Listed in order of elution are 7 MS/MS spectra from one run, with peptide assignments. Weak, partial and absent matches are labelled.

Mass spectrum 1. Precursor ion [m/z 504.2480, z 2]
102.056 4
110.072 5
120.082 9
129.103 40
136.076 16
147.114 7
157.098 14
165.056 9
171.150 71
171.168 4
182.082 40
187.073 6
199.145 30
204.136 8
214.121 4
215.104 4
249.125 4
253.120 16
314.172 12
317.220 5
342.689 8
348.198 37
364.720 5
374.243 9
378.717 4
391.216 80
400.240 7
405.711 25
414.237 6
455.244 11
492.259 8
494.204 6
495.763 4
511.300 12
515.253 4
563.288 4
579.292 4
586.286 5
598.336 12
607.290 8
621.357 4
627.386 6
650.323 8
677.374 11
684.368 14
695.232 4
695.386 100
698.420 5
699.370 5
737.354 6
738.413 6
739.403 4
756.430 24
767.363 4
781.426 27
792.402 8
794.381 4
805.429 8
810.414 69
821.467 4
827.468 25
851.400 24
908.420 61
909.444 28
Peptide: VGGGSSMDVAK (confident, 99%)
Mods: none; Error: +6.1 ppm; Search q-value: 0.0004; Stretches of unproven order: M7-D8, V9-A10
Peaks accounted for:
102.056 4 n/a
110.072 5 n/a
120.082 9 n/a
129.103 40 a2
136.076 16 n/a
147.114 7 y1
157.098 14 b2
165.056 9 n/a
171.150 71 n/a
171.168 4 n/a
182.082 40 n/a
187.073 6 n/a
199.145 30 n/a
204.136 8 n/a
214.121 4 b3
215.104 4 n/a
249.125 4 n/a
253.120 16 n/a
314.172 12 n/a
317.220 5 y3
342.689 8 n/a
348.198 37 n/a
364.720 5 n/a
374.243 9 n/a
378.717 4 n/a
391.216 80 n/a
400.240 7 n/a
405.711 25 n/a
414.237 6 y4-H2O
455.244 11 n/a
492.259 8 n/a
494.204 6 n/a
495.763 4 n/a
511.300 12 n/a
515.253 4 n/a
563.288 4 y5
579.292 4 n/a
586.286 5 n/a
598.336 12 n/a
607.290 8 n/a
621.357 4 n/a
627.386 6 n/a
650.323 8 y6
677.374 11 n/a
684.368 14 n/a
695.232 4 n/a
695.386 100 n/a
698.420 5 n/a
699.370 5 n/a
737.354 6 y7
738.413 6 n/a
739.403 4 n/a
756.430 24 n/a
767.363 4 n/a
781.426 27 n/a
792.402 8 n/a
794.381 4 y8
805.429 8 n/a
810.414 69 n/a
821.467 4 n/a
827.468 25 n/a
851.400 24 y9
908.420 61 y10
909.444 28 n/a

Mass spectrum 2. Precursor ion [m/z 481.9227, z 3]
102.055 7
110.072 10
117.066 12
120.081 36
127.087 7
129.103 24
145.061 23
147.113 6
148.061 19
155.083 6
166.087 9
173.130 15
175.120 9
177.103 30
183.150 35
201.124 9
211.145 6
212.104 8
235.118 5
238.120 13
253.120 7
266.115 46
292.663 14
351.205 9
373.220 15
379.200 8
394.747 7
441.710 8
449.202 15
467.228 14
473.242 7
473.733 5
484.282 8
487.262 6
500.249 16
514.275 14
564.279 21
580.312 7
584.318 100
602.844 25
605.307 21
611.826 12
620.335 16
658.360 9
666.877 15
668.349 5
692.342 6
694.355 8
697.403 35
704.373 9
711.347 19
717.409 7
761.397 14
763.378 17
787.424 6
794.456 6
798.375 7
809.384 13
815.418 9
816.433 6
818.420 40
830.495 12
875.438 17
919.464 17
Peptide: GFNTGHGYIRPPK (possible, 45%); else none of these (possible, 55%)
Peaks accounted for:
102.055 7 n/a
110.072 10 imm H
117.066 12 n/a
120.081 36 imm F
127.087 7 n/a
129.103 24 y1-H2O
145.061 23 n/a
147.113 6 y1
148.061 19 n/a
155.083 6 n/a
166.087 9 n/a
173.130 15 n/a
175.120 9 n/a
177.103 30 a2
183.150 35 n/a
201.124 9 n/a
211.145 6 n/a
212.104 8 n/a
235.118 5 n/a
238.120 13 n/a
253.120 7 n/a
266.115 46 n/a
292.663 14 n/a
351.205 9 n/a
373.220 15 n/a
379.200 8 n/a
394.747 7 n/a
441.710 8 n/a
449.202 15 n/a
467.228 14 n/a
473.242 7 n/a
473.733 5 n/a
484.282 8 y8++
487.262 6 n/a
500.249 16 n/a
514.275 14 n/a
564.279 21 n/a
580.312 7 n/a
584.318 100 n/a
602.844 25 n/a
605.307 21 n/a
611.826 12 y11-NH3++
620.335 16 y11++
658.360 9 n/a
666.877 15 n/a
668.349 5 n/a
692.342 6 n/a
694.355 8 n/a
697.403 35 n/a
704.373 9 n/a
711.347 19 n/a
717.409 7 n/a
761.397 14 n/a
763.378 17 n/a
787.424 6 n/a
794.456 6 n/a
798.375 7 n/a
809.384 13 n/a
815.418 9 n/a
816.433 6 n/a
818.420 40 n/a
830.495 12 y7
875.438 17 n/a
919.464 17 n/a

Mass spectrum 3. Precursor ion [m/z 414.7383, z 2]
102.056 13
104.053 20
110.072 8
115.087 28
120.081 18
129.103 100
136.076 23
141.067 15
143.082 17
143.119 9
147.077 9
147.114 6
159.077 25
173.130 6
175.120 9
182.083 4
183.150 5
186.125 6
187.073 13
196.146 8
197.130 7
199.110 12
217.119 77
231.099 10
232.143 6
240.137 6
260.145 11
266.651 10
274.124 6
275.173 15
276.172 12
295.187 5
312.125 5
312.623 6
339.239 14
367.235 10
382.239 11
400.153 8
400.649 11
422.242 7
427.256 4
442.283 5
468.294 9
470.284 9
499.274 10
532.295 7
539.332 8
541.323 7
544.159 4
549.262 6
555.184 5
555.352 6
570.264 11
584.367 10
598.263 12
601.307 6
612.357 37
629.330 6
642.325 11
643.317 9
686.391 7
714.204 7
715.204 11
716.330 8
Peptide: AAMKPIPT (confident, 98%)
Mods: none; Error: +5.5 ppm; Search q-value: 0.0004; Stretches of unproven order: P7-T8
Peaks accounted for:
102.056 13 y1-H2O
104.053 20 imm M
110.072 8 n/a
115.087 28 a2
120.081 18 n/a
129.103 100 n/a
136.076 23 n/a
141.067 15 n/a
143.082 17 b2
143.119 9 n/a
147.077 9 n/a
147.114 6 n/a
159.077 25 n/a
173.130 6 n/a
175.120 9 n/a
182.083 4 n/a
183.150 5 n/a
186.125 6 n/a
187.073 13 n/a
196.146 8 n/a
197.130 7 n/a
199.110 12 y2-H2O
217.119 77 y2
231.099 10 n/a
232.143 6 n/a
240.137 6 n/a
260.145 11 n/a
266.651 10 n/a
274.124 6 b3
275.173 15 n/a
276.172 12 n/a
295.187 5 n/a
312.125 5 n/a
312.623 6 n/a
339.239 14 internal KPI
367.235 10 n/a
382.239 11 n/a
400.153 8 n/a
400.649 11 n/a
422.242 7 n/a
427.256 4 y4
442.283 5 n/a
468.294 9 n/a
470.284 9 internal MKPI
499.274 10 b5
532.295 7 n/a
539.332 8 n/a
541.323 7 n/a
544.159 4 n/a
549.262 6 n/a
555.184 5 n/a
555.352 6 y5
570.264 11 n/a
584.367 10 n/a
598.263 12 n/a
601.307 6 n/a
612.357 37 b6
629.330 6 n/a
642.325 11 n/a
643.317 9 n/a
686.391 7 y6
714.204 7 n/a
715.204 11 n/a
716.330 8 n/a

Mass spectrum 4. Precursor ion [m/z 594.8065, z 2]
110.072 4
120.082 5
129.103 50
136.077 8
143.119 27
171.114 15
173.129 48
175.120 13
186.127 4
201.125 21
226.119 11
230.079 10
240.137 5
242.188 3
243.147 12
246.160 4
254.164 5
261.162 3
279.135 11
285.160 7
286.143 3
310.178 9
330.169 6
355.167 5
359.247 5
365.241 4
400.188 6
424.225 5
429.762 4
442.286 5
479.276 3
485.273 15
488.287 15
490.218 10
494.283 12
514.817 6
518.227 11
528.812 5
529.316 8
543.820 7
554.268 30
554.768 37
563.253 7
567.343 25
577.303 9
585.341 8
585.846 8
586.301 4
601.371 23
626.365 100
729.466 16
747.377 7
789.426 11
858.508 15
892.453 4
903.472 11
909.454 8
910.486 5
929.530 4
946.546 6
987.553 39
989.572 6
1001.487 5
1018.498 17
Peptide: AVDNYPSPVAR (confident, 99%)
Mods: none; Error: +4.2 ppm; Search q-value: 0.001; Stretches of unproven order: A1-V2, P8-V9
Peaks accounted for:
110.072 4 n/a
120.082 5 n/a
129.103 50 n/a
136.077 8 imm Y
143.119 27 a2
171.114 15 b2
173.129 48 n/a
175.120 13 y1
186.127 4 n/a
201.125 21 n/a
226.119 11 n/a
230.079 10 n/a
240.137 5 n/a
242.188 3 n/a
243.147 12 n/a
246.160 4 y2
254.164 5 n/a
261.162 3 n/a
279.135 11 n/a
285.160 7 n/a
286.143 3 b3
310.178 9 n/a
330.169 6 n/a
355.167 5 n/a
359.247 5 n/a
365.241 4 n/a
400.188 6 b4
424.225 5 n/a
429.762 4 n/a
442.286 5 y4
479.276 3 n/a
485.273 15 n/a
488.287 15 n/a
490.218 10 n/a
494.283 12 n/a
514.817 6 n/a
518.227 11 n/a
528.812 5 n/a
529.316 8 y5
543.820 7 n/a
554.268 30 n/a
554.768 37 n/a
563.253 7 b5
567.343 25 n/a
577.303 9 n/a
585.341 8 n/a
585.846 8 n/a
586.301 4 precursor-NH3++
601.371 23 n/a
626.365 100 y6
729.466 16 n/a
747.377 7 n/a
789.426 11 y7
858.508 15 n/a
892.453 4 n/a
903.472 11 y8
909.454 8 n/a
910.486 5 n/a
929.530 4 n/a
946.546 6 n/a
987.553 39 n/a
989.572 6 n/a
1001.487 5 y9-NH3
1018.498 17 y9

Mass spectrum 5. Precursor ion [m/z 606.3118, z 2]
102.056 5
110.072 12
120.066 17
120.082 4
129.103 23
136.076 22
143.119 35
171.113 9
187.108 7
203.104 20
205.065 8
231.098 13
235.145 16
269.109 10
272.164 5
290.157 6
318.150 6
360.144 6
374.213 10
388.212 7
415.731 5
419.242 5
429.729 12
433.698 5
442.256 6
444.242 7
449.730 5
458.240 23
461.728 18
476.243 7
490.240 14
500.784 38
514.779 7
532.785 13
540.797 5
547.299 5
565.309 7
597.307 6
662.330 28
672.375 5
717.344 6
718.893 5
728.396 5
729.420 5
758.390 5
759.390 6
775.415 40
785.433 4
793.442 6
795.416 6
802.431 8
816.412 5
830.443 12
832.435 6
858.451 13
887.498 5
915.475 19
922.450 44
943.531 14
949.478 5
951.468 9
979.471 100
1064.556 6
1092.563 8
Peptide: YVRQDLM[+15.9949]GIT (confident, 99%)
Mods: oxidation on M7; Error: +6.1 ppm; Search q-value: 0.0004; Stretches of unproven order: Y1-V2
Peaks accounted for:
102.056 5 y1-H2O
110.072 12 n/a
120.066 17 y1
120.082 4 n/a
129.103 23 n/a
136.076 22 imm Y
143.119 35 internal GI-CO
171.113 9 internal GI
187.108 7 n/a
203.104 20 n/a
205.065 8 internal M[+15.9949]G
231.098 13 n/a
235.145 16 a2
269.109 10 n/a
272.164 5 y3-H2O
290.157 6 n/a
318.150 6 internal LM[+15.9949]G
360.144 6 n/a
374.213 10 n/a
388.212 7 b6++
415.731 5 n/a
419.242 5 b3
429.729 12 n/a
433.698 5 n/a
442.256 6 n/a
444.242 7 n/a
449.730 5 n/a
458.240 23 n/a
461.728 18 b7++
476.243 7 n/a
490.240 14 b8++
500.784 38 n/a
514.779 7 n/a
532.785 13 n/a
540.797 5 n/a
547.299 5 b4
565.309 7 n/a
597.307 6 precursor-H2O++
662.330 28 b5
672.375 5 n/a
717.344 6 n/a
718.893 5 n/a
728.396 5 n/a
729.420 5 n/a
758.390 5 b6-NH3
759.390 6 n/a
775.415 40 b6
785.433 4 n/a
793.442 6 n/a
795.416 6 n/a
802.431 8 n/a
816.412 5 n/a
830.443 12 n/a
832.435 6 n/a
858.451 13 b7-CH4SO
887.498 5 n/a
915.475 19 b8-CH4SO
922.450 44 b7
943.531 14 n/a
949.478 5 y8
951.468 9 n/a
979.471 100 b8
1064.556 6 a9
1092.563 8 b9

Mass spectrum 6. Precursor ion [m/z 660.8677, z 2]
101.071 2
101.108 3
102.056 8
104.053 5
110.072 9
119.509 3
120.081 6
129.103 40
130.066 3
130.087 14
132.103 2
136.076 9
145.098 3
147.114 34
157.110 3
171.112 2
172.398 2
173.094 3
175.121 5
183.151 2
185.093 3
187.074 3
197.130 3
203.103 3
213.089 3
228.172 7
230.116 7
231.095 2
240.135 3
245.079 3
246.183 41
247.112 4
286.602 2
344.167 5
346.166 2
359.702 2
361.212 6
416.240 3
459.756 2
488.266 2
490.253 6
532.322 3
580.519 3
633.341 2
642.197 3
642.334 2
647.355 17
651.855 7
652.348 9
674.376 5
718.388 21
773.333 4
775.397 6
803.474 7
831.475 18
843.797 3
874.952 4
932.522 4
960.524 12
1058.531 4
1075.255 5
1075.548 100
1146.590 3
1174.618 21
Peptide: RVIYDAIEDVK (confident, 99%)
Mods: none; Error: +9.3 ppm; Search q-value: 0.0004; Stretches of unproven order: R1-Y4
Peaks accounted for:
101.071 2 n/a
101.108 3 imm K
102.056 8 imm E
104.053 5 n/a
110.072 9 n/a
119.509 3 n/a
120.081 6 n/a
129.103 40 y1-H2O
130.066 3 n/a
130.087 14 y1-NH3
132.103 2 n/a
136.076 9 imm Y
145.098 3 n/a
147.114 34 y1
157.110 3 n/a
171.112 2 n/a
172.398 2 n/a
173.094 3 n/a
175.121 5 n/a
183.151 2 n/a
185.093 3 n/a
187.074 3 internal DA
197.130 3 n/a
203.103 3 n/a
213.089 3 n/a
228.172 7 y2-H2O
230.116 7 n/a
231.095 2 n/a
240.135 3 n/a
245.079 3 internal ED
246.183 41 y2
247.112 4 n/a
286.602 2 n/a
344.167 5 n/a
346.166 2 n/a
359.702 2 b6++
361.212 6 y3
416.240 3 b7++
459.756 2 n/a
488.266 2 n/a
490.253 6 y4
532.322 3 b4
580.519 3 n/a
633.341 2 n/a
642.197 3 n/a
642.334 2 n/a
647.355 17 b5
651.855 7 precursor-H2O++
652.348 9 precursor-NH3++
674.376 5 y6
718.388 21 b6
773.333 4 n/a
775.397 6 n/a
803.474 7 n/a
831.475 18 b7
843.797 3 n/a
874.952 4 n/a
932.522 4 a8
960.524 12 b8
1058.531 4 b9-NH3
1075.255 5 n/a
1075.548 100 b9
1146.590 3 n/a
1174.618 21 b10

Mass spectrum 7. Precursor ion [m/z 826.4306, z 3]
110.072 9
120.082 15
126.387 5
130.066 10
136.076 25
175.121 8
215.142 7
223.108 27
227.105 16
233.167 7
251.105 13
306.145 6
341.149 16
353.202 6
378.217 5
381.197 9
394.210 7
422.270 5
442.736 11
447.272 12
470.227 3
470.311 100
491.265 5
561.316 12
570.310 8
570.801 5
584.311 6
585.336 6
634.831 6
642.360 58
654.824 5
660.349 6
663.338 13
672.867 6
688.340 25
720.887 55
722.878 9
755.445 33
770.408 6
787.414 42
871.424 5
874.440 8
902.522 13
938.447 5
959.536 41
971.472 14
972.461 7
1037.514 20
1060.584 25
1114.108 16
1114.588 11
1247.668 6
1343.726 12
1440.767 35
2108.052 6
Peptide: YSPENPLHVPPWTGFIGDPVVR (confident, 99%)
Mods: none; Error: +6.5 ppm; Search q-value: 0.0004; Stretches of unproven order: Y1-S2, P3-H8, P11-W12, P19-V21
Peaks accounted for:
110.072 9 imm H
120.082 15 imm F
126.387 5 n/a
130.066 10 n/a
136.076 25 imm Y
175.121 8 y1
215.142 7 n/a
223.108 27 a2
227.105 16 internal PE
233.167 7 n/a
251.105 13 b2
306.145 6 internal TGF
341.149 16 internal PEN
353.202 6 n/a
378.217 5 y7++
381.197 9 internal PPW
394.210 7 n/a
422.270 5 n/a
442.736 11 n/a
447.272 12 internal PLHV
470.227 3 n/a
470.311 100 y4
491.265 5 n/a
561.316 12 n/a
570.310 8 n/a
570.801 5 n/a
584.311 6 n/a
585.336 6 y5
634.831 6 n/a
642.360 58 y6
654.824 5 n/a
660.349 6 n/a
663.338 13 n/a
672.867 6 n/a
688.340 25 internal PENPLH
720.887 55 y13++
722.878 9 n/a
755.445 33 y7
770.408 6 y14++
787.414 42 n/a
871.424 5 n/a
874.440 8 n/a
902.522 13 y8
938.447 5 b8
959.536 41 y9
971.472 14 n/a
972.461 7 n/a
1037.514 20 b9
1060.584 25 y10
1114.108 16 y20++
1114.588 11 n/a
1247.668 6 n/a
1343.726 12 y12
1440.767 35 y13
2108.052 6 n/a

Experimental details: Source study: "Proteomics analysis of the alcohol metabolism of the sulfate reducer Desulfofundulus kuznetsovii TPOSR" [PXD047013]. Organism: Desulfofundulus sp. TPOSR. Sample conditions: strain: TPOSR (DSM 110707); genome: GCF_011393055.1; material: cells; time: mid-exponential phase. Proteolysis was carried out with trypsin. The spectra come from Orbitrap Exploris 480, and fragmentation was by HCD.